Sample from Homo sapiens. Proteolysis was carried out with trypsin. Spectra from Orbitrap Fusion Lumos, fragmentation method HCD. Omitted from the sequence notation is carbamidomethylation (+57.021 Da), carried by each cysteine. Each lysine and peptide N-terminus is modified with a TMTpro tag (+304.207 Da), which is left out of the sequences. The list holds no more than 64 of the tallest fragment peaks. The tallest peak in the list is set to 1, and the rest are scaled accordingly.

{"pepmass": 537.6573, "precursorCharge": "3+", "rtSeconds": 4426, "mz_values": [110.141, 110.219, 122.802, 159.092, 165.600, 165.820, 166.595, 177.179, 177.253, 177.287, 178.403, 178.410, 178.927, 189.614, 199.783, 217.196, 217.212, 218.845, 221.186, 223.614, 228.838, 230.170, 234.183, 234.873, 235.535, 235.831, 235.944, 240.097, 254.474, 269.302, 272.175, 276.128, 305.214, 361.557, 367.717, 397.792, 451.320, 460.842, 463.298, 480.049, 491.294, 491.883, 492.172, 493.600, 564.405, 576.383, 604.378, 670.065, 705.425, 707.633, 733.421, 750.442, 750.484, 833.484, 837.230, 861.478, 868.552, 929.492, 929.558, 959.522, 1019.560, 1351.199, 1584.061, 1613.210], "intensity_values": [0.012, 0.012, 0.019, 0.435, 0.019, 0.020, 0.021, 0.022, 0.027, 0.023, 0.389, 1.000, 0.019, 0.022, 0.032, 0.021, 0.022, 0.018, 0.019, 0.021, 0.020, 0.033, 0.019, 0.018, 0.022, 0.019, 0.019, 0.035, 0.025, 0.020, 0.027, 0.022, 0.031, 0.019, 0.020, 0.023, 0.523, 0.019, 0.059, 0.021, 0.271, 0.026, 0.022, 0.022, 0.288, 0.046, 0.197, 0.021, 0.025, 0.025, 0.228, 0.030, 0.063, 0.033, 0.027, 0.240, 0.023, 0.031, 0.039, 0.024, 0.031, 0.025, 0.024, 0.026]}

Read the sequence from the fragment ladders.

Charge 3+ and m/z 537.6573 put the neutral mass of the precursor at 1609.950 Da.

With water plus a proton (19.018) as the starting point, the y ladder from the C-terminus reads:
y1 451.320: +432.302 = K(+304.21)
y2 564.405: +113.085 = L/I
y3 750.484: +186.079 = W
Intact peptide (MH+) less the final y ion: 860.47 = a gap (residues unknown)

The b series goes from the N-terminus, and its starting value is a proton (1.007):
b1 491.294: +490.287 = W with the terminal +304.21
b2 604.378: +113.084 = L/I
b3 733.421: +129.043 = E
b4 861.478: +128.057 = Q
What remains between the final b ion and the whole peptide (MH+, less water)? 731.47 = a gap (residues unknown)

Matched peptide: WIEQWIK. Calculated mass: 1609.948 Da. The masses do not tell L from I, so that choice is not read from the ladders.

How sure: 0.98
Marked peaks: Imm-W = 159.09, whole tag = 305.21, y1 = 451.32, a1 = 463.30, b1 = 491.29, y2 = 564.41, a2 = 576.38, b2 = 604.38, a3 = 705.43, b3 = 733.42, y3 = 750.48, a4 = 833.48, b4 = 861.48